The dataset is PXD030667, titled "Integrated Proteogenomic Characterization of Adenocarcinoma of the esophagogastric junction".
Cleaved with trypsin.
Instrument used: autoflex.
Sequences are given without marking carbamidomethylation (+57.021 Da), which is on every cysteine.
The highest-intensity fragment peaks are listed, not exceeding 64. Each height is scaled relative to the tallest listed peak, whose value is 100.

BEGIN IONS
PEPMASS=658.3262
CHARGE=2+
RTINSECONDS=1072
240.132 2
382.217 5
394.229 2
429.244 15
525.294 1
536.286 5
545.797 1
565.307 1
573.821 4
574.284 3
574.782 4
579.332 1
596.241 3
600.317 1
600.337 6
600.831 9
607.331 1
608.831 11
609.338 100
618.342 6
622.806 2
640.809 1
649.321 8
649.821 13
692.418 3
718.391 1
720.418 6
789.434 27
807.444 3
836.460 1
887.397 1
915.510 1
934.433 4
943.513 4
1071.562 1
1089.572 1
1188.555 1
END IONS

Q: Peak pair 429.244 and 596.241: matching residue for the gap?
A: That is a gap of 166.997, so it matches serine (S) with phosphorylation (residue mass 166.998).

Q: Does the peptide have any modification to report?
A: Yes, it bears phosphorylation on S8.

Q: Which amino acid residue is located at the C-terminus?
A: K = lysine.

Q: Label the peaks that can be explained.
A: 429.24 -> y4; 596.24 -> y5; 934.43 -> y8; 574.28 -> y10^2; 622.81 -> y11^2; 382.22 -> b4; 607.33 -> b6; 720.42 -> b7; 887.40 -> b8; 836.46 -> y8-98; 525.29 -> y10-98^2; 573.82 -> y11-98^2; 789.43 -> b8-98; 943.51 -> b10-98; 1071.56 -> b11-98; 536.29 -> b11-98^2; 579.33 -> a6; 692.42 -> a7; 609.34 -> precursor-98^2; 649.32 -> precursor-18^2; 649.82 -> precursor-17^2; 574.78 -> y10^2 M+1

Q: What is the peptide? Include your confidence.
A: {"APGRPQLS[+79.9663]PGQK": "very strong, 99%"}